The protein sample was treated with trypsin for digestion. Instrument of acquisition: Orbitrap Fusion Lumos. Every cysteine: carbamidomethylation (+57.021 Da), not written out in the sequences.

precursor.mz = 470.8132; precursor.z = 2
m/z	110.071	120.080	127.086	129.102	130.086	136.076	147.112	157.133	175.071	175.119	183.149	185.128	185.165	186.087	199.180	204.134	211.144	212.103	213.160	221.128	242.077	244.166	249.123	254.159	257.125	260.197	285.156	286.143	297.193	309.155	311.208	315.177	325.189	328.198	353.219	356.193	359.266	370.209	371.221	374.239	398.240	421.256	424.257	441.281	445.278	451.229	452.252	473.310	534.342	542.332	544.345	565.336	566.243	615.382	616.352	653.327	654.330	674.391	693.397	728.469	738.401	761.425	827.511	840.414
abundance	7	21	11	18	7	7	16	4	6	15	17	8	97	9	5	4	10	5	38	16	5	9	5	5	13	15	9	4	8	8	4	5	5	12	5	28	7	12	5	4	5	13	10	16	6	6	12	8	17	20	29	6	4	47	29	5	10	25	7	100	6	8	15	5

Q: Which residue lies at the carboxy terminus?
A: Lysine (K)

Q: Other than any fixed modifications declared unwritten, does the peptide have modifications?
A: Modifications to report: none.

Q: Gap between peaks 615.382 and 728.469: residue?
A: gap=113.087; residue=leucine or isoleucine (L/I); residue mass=113.084

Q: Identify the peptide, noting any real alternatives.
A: LVIAANVLK [99%]

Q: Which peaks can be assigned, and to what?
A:
- y1-H2O, 129.102
- y1-NH3, 130.086
- y1, 147.112
- internal-IA-CO, 157.133
- internal-IA, 185.128
- a2, 185.165
- internal-AN, 186.087
- b2, 213.160
- internal-AAN, 257.125
- y2, 260.197
- internal-ANV, 285.156
- internal-AANV, 356.193
- y3, 359.266
- internal-IAAN, 370.209
- internal-ANVL, 398.240
- y4, 473.310
- y5, 544.345
- b6-NH3, 565.336
- y6, 615.382
- y7, 728.469

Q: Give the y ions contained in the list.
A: y1, y2, y3, y4, y5, y6 and y7.